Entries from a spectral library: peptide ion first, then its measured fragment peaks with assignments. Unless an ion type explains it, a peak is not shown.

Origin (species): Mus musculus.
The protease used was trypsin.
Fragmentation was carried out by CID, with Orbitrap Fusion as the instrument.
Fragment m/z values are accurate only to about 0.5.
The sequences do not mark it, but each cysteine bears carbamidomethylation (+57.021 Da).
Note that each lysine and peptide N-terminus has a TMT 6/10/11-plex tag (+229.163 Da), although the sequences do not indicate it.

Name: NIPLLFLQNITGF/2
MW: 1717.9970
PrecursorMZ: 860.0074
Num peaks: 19
437.28 6 y4
457.38 49 b2
551.40 6 y5
667.50 23 b4
679.48 13 y6
780.70 43 b5
792.52 53 y7
851.09 23 prec-H2O^2
927.60 49 b6
928.66 7 b6 13C
939.47 41 y8
940.44 12 y8 13C
1040.77 36 b7
1052.70 19 y9
1168.85 31 b8
1262.72 100 y11
1263.78 17 y11 13C
1282.78 10 b9
1395.86 31 b10
ID confidence: very high